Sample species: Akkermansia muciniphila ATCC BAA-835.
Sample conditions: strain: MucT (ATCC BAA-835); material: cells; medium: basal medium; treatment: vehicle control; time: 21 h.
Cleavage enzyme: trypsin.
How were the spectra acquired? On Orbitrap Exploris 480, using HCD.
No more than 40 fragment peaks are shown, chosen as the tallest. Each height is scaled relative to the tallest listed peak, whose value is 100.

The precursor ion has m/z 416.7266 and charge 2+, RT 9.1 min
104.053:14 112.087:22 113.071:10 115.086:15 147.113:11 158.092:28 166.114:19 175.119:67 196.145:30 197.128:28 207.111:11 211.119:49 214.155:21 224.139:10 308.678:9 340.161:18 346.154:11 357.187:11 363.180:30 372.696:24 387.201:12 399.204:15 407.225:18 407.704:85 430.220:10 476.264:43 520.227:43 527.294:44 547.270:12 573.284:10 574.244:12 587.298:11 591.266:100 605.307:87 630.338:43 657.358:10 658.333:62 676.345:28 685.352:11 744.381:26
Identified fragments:
* 175.119 = y1 +R
* 363.180 = y3 +GM
* 476.264 = y4 +L
* 605.307 = y5 +E
* 357.187 = b3 +ARE
* 527.294 = b5 +LG
* 658.333 = b6 +M
* 158.092 = y1-NH3
* 346.154 = y3-NH3
* 587.298 = y5-H2O
* 744.381 = y6-NH3
* 372.696 = y6-NH3²⁺
* 211.119 = b2-NH3
* 340.161 = b3-NH3
* 630.338 = a6
* 104.053 = immonium M
* 112.087 = immonium R-NH3
ID: ARELGMR
P(correct): 99%
PTMs: none | Formula: C33H61N13O10S | Calculated monoisotopic mass: 831.4385 Da | Mass error: +0.2 ppm | Intensity explained: 53% | Cleavages seen: 5 of 6 | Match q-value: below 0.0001 | Observed mass: 831.439 Da